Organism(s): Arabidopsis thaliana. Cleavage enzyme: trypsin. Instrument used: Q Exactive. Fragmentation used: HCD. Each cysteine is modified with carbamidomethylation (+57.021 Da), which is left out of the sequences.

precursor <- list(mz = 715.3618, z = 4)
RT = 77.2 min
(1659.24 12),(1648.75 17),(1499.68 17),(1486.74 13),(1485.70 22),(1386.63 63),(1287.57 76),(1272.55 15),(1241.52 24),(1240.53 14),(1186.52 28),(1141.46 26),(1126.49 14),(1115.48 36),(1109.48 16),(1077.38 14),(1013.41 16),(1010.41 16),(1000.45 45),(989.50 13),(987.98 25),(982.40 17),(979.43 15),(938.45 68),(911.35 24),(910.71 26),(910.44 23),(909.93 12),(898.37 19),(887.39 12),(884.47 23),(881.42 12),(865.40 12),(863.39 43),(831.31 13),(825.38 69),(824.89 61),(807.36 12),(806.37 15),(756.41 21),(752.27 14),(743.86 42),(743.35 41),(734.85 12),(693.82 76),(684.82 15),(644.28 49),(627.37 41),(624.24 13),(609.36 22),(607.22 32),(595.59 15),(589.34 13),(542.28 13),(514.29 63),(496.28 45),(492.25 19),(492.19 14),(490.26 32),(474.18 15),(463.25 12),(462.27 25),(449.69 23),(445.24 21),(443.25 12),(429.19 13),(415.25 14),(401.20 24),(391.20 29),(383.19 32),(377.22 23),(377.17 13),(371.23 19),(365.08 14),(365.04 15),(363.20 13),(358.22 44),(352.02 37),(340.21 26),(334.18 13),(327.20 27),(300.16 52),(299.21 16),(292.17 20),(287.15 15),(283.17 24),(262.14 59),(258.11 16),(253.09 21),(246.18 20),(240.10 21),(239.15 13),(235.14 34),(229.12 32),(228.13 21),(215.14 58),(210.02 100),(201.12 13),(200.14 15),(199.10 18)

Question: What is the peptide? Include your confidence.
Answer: TILDAIEQVGGIYVVTADHGNAEDMVK (confident)

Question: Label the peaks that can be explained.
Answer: 200.14 internal QV-CO, 201.12 internal VT, 215.14 b2, 228.13 internal QV, 229.12 internal LD, 240.10 internal EQ-H2O, 246.18 y2, 253.09 internal DH, 258.11 internal EQ, 300.16 internal LDA, 327.20 internal VGGI, 334.18 internal GIY, 371.23 internal VVTA, 377.22 y3, 391.20 internal GGIY, 415.25 a4, 429.19 internal DAIE, 443.25 b4, 463.25 internal YVVT, 492.25 y4, 496.28 b5-H2O, 514.29 b5, 609.36 b6-H2O, 627.37 b6, 644.28 y12++, 684.82 y13-H2O++, 693.82 y13++, 743.35 y14++, 743.86 y14++ iso1, 756.41 b7, 806.37 y7, 824.89 y15++, 863.39 y8, 881.42 y16++, 884.47 b8, 909.93 y17++, 910.44 y17++ iso1, 938.45 y18++, 987.98 y19++, 989.50 b19-H2O++, 1000.45 y9, 1115.48 y10, 1186.52 y11, 1287.57 y12, 1386.63 y13, 1485.70 y14, 1648.75 y15